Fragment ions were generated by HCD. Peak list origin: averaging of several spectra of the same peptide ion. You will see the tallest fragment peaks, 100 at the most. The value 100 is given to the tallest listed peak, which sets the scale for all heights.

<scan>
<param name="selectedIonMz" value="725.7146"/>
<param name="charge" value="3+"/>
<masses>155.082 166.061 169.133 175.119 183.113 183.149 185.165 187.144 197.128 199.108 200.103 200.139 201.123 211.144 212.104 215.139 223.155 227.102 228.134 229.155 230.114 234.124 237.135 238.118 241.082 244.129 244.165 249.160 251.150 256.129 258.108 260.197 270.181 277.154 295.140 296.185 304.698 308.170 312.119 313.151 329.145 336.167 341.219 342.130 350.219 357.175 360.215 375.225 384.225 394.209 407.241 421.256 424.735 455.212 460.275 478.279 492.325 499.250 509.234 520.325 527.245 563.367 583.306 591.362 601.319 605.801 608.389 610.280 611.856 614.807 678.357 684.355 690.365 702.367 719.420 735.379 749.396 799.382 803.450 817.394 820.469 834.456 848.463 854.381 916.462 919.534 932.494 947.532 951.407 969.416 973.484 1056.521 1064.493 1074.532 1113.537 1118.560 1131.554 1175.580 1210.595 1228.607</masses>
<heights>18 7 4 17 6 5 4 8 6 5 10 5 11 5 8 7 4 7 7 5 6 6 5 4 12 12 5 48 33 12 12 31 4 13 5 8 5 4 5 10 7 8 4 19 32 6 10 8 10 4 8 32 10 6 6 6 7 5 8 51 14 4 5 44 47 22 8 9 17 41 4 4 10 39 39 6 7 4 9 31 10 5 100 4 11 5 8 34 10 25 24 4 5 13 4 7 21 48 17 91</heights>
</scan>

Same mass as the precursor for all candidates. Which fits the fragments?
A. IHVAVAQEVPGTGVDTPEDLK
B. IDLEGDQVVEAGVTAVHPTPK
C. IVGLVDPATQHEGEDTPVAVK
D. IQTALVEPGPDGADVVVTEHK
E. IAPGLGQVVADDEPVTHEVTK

Answer: A
A count of matched b and y ions gives 22 for A, 2 for B, 1 for C, 1 for D and 1 for E.

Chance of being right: 99%
Peak identities:
* 155.082 = internal PG
* 169.133 = internal VP-CO
* 197.128 = internal VP
* 199.108 = internal TP
* 200.103 = internal AQ
* 223.155 = a2
* 227.102 = internal PE
* 230.114 = internal QE-CO
* 237.135 = internal HV
* 238.118 = internal PGT-H2O
* 251.150 = b2
* 256.129 = internal PGT
* 258.108 = internal QE
* 260.197 = y2
* 270.181 = internal VAV
* 296.185 = b6++
* 308.170 = internal HVA
* 313.151 = internal PGTG
* 329.145 = internal AQE
* 341.219 = internal VAVA
* 342.130 = internal PED
* 350.219 = b3
* 357.175 = internal QEV
* 360.215 = b7++
* 375.225 = y3
* 407.241 = internal HVAV
* 421.256 = b4
* 424.735 = b8++
* 455.212 = internal PEDL
* 492.325 = a5
* 520.325 = b5
* 527.245 = internal PGTGVD
* 563.367 = a6
* 583.306 = y5-H2O
* 591.362 = b6
* 601.319 = y5
* 605.801 = y12-H2O++
* 614.807 = y12++
* 684.355 = y6-H2O
* 702.367 = y6
* 719.420 = b7
* 799.382 = y7-H2O
* 817.394 = y7
* 820.469 = a8
* 848.463 = b8
* 916.462 = y8
* 919.534 = a9
* 947.532 = b9
* 973.484 = y9
* 1056.521 = y10-H2O
* 1074.532 = y10
* 1113.537 = y11-H2O
* 1131.554 = y11
* 1210.595 = y12-H2O
* 1228.607 = y12